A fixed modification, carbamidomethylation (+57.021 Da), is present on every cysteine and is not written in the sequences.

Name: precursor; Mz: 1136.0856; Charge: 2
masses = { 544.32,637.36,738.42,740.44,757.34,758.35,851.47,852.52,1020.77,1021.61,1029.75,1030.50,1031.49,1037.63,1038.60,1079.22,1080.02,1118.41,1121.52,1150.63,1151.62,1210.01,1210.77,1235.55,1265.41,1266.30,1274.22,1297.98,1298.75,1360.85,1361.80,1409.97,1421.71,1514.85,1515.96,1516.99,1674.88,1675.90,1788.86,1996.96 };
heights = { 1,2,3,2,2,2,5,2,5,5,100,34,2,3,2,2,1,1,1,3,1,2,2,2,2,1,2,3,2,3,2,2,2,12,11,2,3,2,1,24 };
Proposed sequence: NVPTANCPGPILWLTSLFDR
Est. probability: 0.99
Mods: only the fixed ones; Mass error: +2.1 ppm; Intensity explained: 60%; Measured neutral mass: 2270.157 Da; Stretches of unproven order: N1-V2, P3-N6, P8-G9, P10-I11, S16-R20
Fragment annotation: [(1029.75, "y18++"), (1514.85, "y13"), (1515.96, "y13 13C"), (851.47, "y7"), (1037.63, "y8"), (738.42, "y6"), (1674.88, "y14"), (1360.85, "y11"), (1150.63, "y9"), (1675.90, "y14 13C"), (637.36, "y5"), (757.34, "b7"), (1038.60, "y8 13C"), (1361.80, "y11 13C"), (852.52, "y7 13C"), (1121.52, "b11"), (1151.62, "y9 13C")]

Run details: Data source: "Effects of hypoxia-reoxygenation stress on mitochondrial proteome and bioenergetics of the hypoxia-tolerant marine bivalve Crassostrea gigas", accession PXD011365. The sample material stems from Magallana gigas. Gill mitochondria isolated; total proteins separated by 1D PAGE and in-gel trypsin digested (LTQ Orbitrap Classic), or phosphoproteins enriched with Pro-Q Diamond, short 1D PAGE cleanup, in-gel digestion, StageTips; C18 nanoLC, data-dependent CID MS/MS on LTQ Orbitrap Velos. Sample conditions: material: gill mitochondria; extract: phosphoprotein-enriched mitochondrial proteins. For digestion, trypsin was used. Fragmentation = CID. Low-resolution MS/MS; allow 0.5 m/z on fragment masses.